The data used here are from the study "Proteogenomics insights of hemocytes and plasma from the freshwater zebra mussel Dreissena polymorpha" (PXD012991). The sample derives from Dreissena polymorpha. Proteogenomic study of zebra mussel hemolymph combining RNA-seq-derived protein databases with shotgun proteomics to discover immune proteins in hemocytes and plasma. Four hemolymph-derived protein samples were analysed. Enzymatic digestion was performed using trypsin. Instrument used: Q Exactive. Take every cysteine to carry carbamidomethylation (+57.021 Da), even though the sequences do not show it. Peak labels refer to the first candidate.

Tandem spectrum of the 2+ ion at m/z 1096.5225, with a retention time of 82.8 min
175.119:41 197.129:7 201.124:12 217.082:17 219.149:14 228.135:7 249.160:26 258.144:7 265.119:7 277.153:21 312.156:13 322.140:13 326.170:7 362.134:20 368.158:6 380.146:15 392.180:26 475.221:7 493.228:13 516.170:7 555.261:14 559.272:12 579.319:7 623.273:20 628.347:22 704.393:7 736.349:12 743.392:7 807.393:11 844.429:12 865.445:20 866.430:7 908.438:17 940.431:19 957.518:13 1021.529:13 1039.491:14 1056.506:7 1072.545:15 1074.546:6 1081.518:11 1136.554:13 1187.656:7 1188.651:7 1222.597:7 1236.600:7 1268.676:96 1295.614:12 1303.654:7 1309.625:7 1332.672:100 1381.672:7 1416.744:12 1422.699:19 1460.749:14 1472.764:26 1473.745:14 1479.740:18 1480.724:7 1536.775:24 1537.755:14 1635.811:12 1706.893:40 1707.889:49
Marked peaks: a2+ = 249.160, y2-H2O+ = 258.144, b2+ = 277.153, internal-PVD = 312.156, internal-TYG = 322.140, internal-YDT-H2O = 362.134, internal-YGF = 368.158, internal-YDT = 380.146, b3+ = 392.180, b4-H2O+ = 475.221, b4+ = 493.228, y5-CH4SO+ = 559.272, y5+ = 623.273, y6+ = 736.349, y7-CH4SO+ = 743.392, y7+ = 807.393, y8+ = 908.438, y9+ = 1021.529, b9+ = 1056.506, y10-CH4SO+ = 1072.545, y10+ = 1136.554, y12-CH4SO+ = 1268.676, y12+ = 1332.672, y14-CH4SO+ = 1472.764, y13+ = 1479.740, y14+ = 1536.775
Likeliest peptide: LYDTYGFPVDLTALM[+15.9949]AEEK
Conf.: 99%
Also possible: -
Modified residues: oxidation on M15
Protein match: Alanine--tRNA ligase (DPMN_169393, A0A9D4DV47)
Protein positions: 254-272
Organism: Dreissena polymorpha
Measured neutral mass: 2191.030 Da
Residues the ladder does not order: L1-Y2, P8-V9, M15-K19